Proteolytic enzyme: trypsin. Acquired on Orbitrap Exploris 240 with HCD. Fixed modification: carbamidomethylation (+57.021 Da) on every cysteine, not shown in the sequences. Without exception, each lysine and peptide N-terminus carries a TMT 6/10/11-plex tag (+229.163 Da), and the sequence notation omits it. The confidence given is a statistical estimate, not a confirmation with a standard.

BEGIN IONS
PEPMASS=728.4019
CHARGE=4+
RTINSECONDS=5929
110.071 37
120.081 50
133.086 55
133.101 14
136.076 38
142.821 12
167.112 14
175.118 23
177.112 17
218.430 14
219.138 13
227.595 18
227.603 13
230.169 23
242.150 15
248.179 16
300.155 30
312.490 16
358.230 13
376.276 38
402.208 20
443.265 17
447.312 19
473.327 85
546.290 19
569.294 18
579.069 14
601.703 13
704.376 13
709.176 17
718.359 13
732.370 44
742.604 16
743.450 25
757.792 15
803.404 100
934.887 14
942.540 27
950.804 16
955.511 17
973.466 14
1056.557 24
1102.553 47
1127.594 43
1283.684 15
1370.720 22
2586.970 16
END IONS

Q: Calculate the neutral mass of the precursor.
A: The m/z less the proton mass (1.00728), all multiplied by 4, is 2909.578 Da.

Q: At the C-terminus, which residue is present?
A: Arginine, written R.

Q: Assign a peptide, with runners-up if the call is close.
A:
1. QMGWALADLLLVSGVATATTLAWHR - 0.99

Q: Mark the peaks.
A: 175.118 is y1; 569.294 is y4; 955.511 is y8; 1056.557 is y9; 1127.594 is y10; 1283.684 is y12; 1370.720 is y13; 358.230 is b1; 546.290 is b3; 732.370 is b4; 803.404 is b5; 1102.553 is b8; 704.376 is a4; 300.155 is LAD internal; 110.071 is Imm-H; 230.169 is intact tag

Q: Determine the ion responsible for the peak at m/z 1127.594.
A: The ion at m/z 1127.594 is y10, corresponding to the last 10 residues (ATATTLAWHR), charge 1+.

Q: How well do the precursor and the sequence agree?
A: The calculated m/z is 728.4020, so the error is -0.1 ppm.

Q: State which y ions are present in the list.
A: y1, y4, y8, y9, y10, y12 and y13.

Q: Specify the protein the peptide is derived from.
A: Translocator protein (Tspo, P50637), residues 104 to 128.